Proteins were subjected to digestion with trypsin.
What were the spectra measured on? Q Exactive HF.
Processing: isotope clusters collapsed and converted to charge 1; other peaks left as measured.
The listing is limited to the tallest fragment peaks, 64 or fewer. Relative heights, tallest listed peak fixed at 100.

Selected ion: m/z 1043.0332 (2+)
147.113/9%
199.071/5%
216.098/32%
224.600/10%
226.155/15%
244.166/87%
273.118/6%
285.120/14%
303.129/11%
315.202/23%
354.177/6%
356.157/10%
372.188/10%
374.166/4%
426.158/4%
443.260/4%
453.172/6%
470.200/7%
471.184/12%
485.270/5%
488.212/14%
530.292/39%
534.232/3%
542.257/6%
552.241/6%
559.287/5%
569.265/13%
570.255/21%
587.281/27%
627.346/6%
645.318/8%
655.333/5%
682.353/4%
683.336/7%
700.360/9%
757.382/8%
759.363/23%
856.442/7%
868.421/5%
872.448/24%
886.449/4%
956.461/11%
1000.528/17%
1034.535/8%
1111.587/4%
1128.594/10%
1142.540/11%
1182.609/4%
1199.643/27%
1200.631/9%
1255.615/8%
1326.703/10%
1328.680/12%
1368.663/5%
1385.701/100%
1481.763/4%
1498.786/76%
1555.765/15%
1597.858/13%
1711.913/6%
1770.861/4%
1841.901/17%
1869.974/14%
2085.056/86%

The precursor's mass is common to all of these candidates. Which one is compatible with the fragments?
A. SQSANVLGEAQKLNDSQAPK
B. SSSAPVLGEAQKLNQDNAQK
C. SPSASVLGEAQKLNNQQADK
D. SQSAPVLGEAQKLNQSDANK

The answer is SQSANVLGEAQKLNDSQAPK, option A. Totals of matched b and y ions: 28 for A, 1 for B, 1 for C and 7 for D.

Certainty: very strong, 99%
Peak identities: y1 = 147.113 | y2 = 244.166 | y3 = 315.202 | y4 = 443.260 | y5 = 530.292 | y6 = 645.318 | y7 = 759.363 | y8 = 872.448 | y10 = 1128.594 | y11 = 1199.643 | y12 = 1328.680 | y13 = 1385.701 | y14 = 1498.786 | y15 = 1597.858 | y16 = 1711.913 | y16 2+ = 856.442 | y18 = 1869.974 | b2 = 216.098 | b3 = 303.129 | b4 = 374.166 | b5 = 488.212 | b6 = 587.281 | b7 = 700.360 | b8 = 757.382 | b13 = 1326.703 | b15 = 1555.765 | b17 = 1770.861 | b18 = 1841.901 | y2-H2O = 226.155 | y10-NH3 = 1111.587 | y11-NH3 = 1182.609 | y13-NH3 = 1368.663 | y14-NH3 = 1481.763 | b2-NH3 = 199.071 | b3-H2O = 285.120 | b4-H2O = 356.157 | b5-H2O = 470.200 | b5-NH3 = 471.184 | b6-H2O = 569.265 | b6-NH3 = 570.255 | b7-H2O = 682.353 | b7-NH3 = 683.336 | b9-H2O = 868.421 | b13-NH3 2+ = 655.333 | a6 = 559.287 | prec = 2085.056 | int(SAN) = 273.118 | int(SANV) = 372.188